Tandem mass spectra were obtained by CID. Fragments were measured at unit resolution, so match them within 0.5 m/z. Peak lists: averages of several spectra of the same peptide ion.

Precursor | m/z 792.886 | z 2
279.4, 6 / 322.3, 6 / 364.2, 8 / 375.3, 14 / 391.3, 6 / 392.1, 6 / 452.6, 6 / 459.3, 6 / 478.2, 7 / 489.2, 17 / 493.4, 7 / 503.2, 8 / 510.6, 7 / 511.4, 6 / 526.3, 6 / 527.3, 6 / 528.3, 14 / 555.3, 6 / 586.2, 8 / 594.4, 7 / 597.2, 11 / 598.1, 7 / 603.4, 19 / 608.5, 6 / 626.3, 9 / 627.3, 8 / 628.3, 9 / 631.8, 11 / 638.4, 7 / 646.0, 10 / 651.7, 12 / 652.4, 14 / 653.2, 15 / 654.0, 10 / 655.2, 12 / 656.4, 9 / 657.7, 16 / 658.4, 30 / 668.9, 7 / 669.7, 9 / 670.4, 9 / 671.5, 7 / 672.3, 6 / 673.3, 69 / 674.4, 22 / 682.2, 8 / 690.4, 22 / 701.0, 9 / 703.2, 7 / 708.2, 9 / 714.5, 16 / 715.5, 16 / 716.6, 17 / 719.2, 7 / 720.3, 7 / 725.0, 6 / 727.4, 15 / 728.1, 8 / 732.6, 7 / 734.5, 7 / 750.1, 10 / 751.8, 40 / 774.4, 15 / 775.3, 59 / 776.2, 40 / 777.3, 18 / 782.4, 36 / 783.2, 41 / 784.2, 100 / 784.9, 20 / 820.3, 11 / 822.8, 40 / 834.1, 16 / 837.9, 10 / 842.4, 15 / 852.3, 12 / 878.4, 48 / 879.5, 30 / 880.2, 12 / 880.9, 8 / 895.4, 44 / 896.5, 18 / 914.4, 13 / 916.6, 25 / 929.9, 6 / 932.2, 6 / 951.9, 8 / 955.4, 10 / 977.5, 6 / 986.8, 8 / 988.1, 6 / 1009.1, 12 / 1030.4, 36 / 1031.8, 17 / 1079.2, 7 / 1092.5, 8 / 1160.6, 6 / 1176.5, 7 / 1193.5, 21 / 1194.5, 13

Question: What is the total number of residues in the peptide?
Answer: 13 amino acid residues.

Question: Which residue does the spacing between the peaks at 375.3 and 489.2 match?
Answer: gap=113.9; residue=asparagine (N); residue mass=114.0

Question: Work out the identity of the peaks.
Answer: 375.3 y3 +NNK, 489.2 y4 +N, 603.4 y5 +N, 690.4 y6 +S, 916.6 y8 +LI, 1030.4 y9 +N, 392.1 b3 +YDI, 555.3 b4 +Y, 782.4 b6 +NL, 895.4 b7 +I, 586.2 y5-NH3, 878.4 b7-NH3, 364.2 a3, 527.3 a4, 1193.5 y10 or b10-NH3, 784.2 p-H2O²⁺, 879.5 b7-NH3 13C, 896.5 b7 13C

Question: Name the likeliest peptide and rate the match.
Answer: YDIYNLISNNNNK
Assignment confidence: firm